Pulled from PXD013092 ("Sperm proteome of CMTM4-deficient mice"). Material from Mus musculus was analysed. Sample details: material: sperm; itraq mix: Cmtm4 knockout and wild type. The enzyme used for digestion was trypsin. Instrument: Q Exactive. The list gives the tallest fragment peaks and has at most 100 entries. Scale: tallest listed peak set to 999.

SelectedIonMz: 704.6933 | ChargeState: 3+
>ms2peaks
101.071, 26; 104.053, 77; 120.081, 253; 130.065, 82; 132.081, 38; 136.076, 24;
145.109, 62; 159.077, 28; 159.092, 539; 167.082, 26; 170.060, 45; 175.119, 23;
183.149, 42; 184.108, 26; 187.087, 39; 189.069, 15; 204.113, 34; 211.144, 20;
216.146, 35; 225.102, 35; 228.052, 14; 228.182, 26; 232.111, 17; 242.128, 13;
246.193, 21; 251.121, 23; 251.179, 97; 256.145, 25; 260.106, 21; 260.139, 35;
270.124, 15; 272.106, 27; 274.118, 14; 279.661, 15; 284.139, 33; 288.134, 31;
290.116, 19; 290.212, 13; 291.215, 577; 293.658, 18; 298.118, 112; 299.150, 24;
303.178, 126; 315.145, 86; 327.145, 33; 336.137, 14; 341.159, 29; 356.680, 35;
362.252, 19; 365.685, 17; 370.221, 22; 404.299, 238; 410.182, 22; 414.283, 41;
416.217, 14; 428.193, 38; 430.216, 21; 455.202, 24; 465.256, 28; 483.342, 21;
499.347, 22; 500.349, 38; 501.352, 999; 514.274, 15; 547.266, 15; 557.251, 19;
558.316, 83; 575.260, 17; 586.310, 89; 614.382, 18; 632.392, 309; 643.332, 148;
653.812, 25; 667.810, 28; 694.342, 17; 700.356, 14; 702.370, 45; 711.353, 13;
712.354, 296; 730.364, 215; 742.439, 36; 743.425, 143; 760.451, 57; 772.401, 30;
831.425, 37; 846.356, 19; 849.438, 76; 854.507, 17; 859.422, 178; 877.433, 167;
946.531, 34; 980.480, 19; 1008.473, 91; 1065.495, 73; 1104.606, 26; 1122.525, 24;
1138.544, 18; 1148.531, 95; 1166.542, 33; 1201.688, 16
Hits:
  [iTRAQ4plex]-ASPWGSFMGTWQMPLK[iTRAQ4plex] 99%
PTMs: an iTRAQ 4-plex tag on the N-terminus and an iTRAQ 4-plex tag on K16 | Monoisotopic mass: 2111.0576 Da | Error: +0.2 ppm | Backbone bonds with an ion: 14 of 15 | From protein: Protein Flattop (Cfap126, Q6P8X9) | Location: 58-73 | Organism: Mus musculus | Order taken from the database: P3-W4
Fragment annotation: 291.215 = y1 +K[iTRAQ4plex] | 404.299 = y2 +L | 501.352 = y3 +P | 251.179 = y3^2 | 632.392 = y4 +M | 760.451 = y5 +Q | 946.531 = y6 +W | 1104.606 = y8 +GT | 216.146 = b1 +[iTRAQ4plex]-A | 303.178 = b2 +S | 586.310 = b4 +PW | 643.332 = b5 +G | 730.364 = b6 +S | 877.433 = b7 +F | 1008.473 = b8 +M | 1065.495 = b9 +G | 1166.542 = b10 +T | 483.342 = y3-18 | 614.382 = y4-18 | 743.425 = y5-17 | 465.256 = y6-17^2 | 712.354 = b6-18 | 859.422 = b7-18 | 1148.531 = b10-18 | 558.316 = a4 | 702.370 = a6 | 849.438 = a7 | 980.480 = a8 | 1138.544 = a10 | 159.077 = int. GT | 183.149 = int. PL-28 | 189.069 = int. MG | 211.144 = int. PL | 232.111 = int. QM-28 | 256.145 = int. PW-28 | 260.106 = int. QM | 260.139 = int. TW-28 | 270.124 = int. TW-18 | 272.106 = int. MGT-18 | 284.139 = int. PW | 288.134 = int. TW | 290.116 = int. MGT | 315.145 = int. WQ | 336.137 = int. FMG | 341.159 = int. PWG | 428.193 = int. SPWG | 575.260 = int. PWGSF | 101.071 = imm. Q | 104.053 = imm. M | 120.081 = imm. F | 159.092 = imm. W | 145.109 = tag ion